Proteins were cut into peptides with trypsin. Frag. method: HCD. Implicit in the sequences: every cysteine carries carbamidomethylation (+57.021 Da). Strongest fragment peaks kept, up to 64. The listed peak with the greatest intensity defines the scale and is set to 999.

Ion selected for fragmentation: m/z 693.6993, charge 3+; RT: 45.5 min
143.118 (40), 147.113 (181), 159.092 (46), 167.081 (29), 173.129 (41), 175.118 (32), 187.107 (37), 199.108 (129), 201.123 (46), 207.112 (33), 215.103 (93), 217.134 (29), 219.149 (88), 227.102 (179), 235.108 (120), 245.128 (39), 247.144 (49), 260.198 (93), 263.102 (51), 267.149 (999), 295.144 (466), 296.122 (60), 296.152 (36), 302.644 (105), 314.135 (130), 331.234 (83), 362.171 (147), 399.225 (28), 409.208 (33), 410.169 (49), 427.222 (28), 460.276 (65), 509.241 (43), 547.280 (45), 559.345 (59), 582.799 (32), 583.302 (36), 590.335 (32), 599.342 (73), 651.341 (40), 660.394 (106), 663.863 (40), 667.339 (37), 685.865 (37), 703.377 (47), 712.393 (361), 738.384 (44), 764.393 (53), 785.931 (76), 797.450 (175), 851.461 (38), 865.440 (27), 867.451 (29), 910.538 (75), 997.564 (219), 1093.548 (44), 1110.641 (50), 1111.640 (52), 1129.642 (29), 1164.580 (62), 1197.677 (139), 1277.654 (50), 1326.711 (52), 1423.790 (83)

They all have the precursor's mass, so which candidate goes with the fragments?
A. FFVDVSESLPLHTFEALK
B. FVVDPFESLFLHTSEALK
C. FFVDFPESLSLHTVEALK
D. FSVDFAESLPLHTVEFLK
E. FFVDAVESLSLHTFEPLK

C - FFVDFPESLSLHTVEALK. A count of matched b and y ions gives 7 for A, 6 for B, 20 for C, 3 for D and 5 for E.

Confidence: confident, 99%
Interpreted peaks:
  147.113 y1
  173.129 internal-SL-CO
  187.107 internal-VD-CO
  199.108 internal-PE-CO
  201.123 internal-SL
  215.103 internal-VD
  217.134 internal-FP-CO
  219.149 internal-FV-CO
  227.102 internal-PE
  235.108 internal-DF-CO
  245.128 internal-FP
  247.144 internal-FV
  260.198 y2
  263.102 internal-DF
  267.149 a2
  295.144 b2
  296.122 internal-PES-H2O
  314.135 internal-PES
  331.234 y3
  362.171 internal-FVD
  399.225 y7^2
  460.276 y4
  509.241 b4
  559.345 y5
  590.335 y11-H2O^2
  599.342 y11^2
  660.394 y6
  663.863 y12^2
  703.377 y13-H2O^2
  712.393 y13^2
  785.931 y14^2
  797.450 y7
  910.538 y8
  997.564 y9
  1110.641 y10
  1111.640 y10 isotope
  1197.677 y11
  1326.711 y12
  1423.790 y13